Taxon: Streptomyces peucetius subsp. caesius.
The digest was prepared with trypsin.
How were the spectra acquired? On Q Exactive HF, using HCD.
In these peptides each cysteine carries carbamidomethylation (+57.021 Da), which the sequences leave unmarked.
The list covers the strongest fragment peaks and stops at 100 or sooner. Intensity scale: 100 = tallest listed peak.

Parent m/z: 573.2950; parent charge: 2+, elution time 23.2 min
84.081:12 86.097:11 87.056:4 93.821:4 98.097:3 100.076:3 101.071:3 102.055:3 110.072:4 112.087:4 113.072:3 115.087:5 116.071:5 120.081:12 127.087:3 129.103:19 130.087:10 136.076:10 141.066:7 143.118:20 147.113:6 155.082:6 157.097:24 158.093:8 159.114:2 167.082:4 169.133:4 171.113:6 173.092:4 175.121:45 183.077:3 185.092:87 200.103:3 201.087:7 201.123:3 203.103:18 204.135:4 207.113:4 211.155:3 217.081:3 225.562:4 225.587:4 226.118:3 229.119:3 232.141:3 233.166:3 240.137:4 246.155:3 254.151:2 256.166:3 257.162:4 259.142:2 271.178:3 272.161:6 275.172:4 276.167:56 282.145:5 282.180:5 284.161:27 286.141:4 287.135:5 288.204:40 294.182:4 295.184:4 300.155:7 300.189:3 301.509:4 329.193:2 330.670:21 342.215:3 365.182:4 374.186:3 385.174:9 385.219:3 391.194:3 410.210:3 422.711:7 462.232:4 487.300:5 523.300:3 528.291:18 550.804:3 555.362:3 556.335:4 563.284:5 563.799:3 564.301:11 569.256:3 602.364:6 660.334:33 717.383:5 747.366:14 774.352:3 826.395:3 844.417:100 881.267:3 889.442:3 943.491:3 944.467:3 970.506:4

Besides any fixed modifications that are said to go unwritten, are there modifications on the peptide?
No, nothing to report.

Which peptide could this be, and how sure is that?
TTVPSPTADTR
Estimated confidence: almost certain

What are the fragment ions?
immonium R-17 (112.087), TA-18 internal (155.082), y1-17 (158.093), TA internal (173.092), y1 (175.121), b2-18 (185.092), TV internal (201.123), b2 (203.103), DT internal (217.081), y2-17 (259.142), y2 (276.167), y5^2+ (282.145), b3-18 (284.161), SPT internal (286.141), y6^2+ (330.670), y7-18^2+ (365.182), y7^2+ (374.186), PTAD internal (385.174), y3 (391.194), y8^2+ (422.711), y4 (462.232), y5 (563.284), PSPTAD internal (569.256), y6 (660.334), y7 (747.366), y8 (844.417), y9 (943.491)

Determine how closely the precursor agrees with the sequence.
Theoretical m/z = 573.2935, thus error = +2.6 ppm.

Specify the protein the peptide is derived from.
Uncharacterized protein (OGH68_09380, A0ABY6IHF9), residues 2 to 12.

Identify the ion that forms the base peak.
The signal at m/z 844.417 is annotated y8: the last 8 residues (PSPTADTR), charge 1+.